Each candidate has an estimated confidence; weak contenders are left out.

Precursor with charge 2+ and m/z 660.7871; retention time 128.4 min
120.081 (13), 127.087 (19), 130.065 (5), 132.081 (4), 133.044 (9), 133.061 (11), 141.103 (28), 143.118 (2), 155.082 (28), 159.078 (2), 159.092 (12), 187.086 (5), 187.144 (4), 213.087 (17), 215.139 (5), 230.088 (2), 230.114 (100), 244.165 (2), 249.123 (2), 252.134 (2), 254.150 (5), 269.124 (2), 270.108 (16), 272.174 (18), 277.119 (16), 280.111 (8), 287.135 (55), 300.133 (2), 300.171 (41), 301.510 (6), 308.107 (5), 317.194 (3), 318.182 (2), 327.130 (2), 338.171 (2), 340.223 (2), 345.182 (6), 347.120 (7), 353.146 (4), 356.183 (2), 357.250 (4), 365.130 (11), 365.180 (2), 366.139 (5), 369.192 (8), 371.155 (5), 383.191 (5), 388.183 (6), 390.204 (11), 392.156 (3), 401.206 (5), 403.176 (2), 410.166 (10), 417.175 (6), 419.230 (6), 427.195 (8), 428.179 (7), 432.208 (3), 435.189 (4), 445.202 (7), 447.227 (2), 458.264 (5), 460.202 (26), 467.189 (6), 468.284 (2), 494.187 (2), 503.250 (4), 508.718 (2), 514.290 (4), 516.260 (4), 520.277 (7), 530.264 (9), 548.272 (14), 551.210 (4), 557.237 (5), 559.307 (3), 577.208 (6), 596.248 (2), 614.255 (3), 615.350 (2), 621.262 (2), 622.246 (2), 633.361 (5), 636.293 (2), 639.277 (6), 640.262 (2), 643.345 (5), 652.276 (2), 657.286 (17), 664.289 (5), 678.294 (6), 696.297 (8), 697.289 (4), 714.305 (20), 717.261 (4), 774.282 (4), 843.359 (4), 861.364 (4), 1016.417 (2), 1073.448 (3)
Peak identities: 133.061 (y1 +N), 230.114 (y2 +P), 287.135 (y3 +G), 388.183 (y4 +T), 445.202 (y5 +G), 657.286 (y7 +PD), 714.305 (y8 +G), 300.171 (b2 +IW), 460.202 (b3 +C(+57.02)), 664.289 (b5 +FG), 213.087 (y2-NH3), 269.124 (y3-H2O), 270.108 (y3-NH3), 371.155 (y4-NH3), 427.195 (y5-H2O), 428.179 (y5-NH3), 639.277 (y7-H2O), 640.262 (y7-NH3), 696.297 (y8-H2O), 843.359 (y9-H2O), 1073.448 (b10-H2O), 272.174 (a2), 432.208 (a3), 636.293 (a5), 652.276 (parent-NH3(2+)), 127.087 (internal GP-CO), 155.082 (internal GP), 159.078 (internal GT), 280.111 (internal C(+57.02)F-CO), 308.107 (internal C(+57.02)F), 327.130 (internal GPDG), 347.120 (internal WC(+57.02)), 365.130 (internal C(+57.02)FG), 417.175 (internal FGPD), 494.187 (internal WC(+57.02)F), 551.210 (internal WC(+57.02)FG), 120.081 (F immonium), 133.044 (C(cam) immonium), 159.092 (W immonium)
Hits:
1) IWC(+57.02)FGPDGTGPN (almost certain, 99%)
Modifications: carbamidomethylation on C3; Molecular formula: C59H81N15O18S; Precursor error: -0.6 ppm; Share of listed intensity explained: 64%; Bonds covered: 9 of 11; Measured neutral mass: 1319.560 Da; Termini: one end was not made by the enzyme

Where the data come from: The sample: organism: Gallus gallus; fraction: high-pH fraction 7. Digestion enzyme: trypsin. Run on Q Exactive, fragmented with HCD.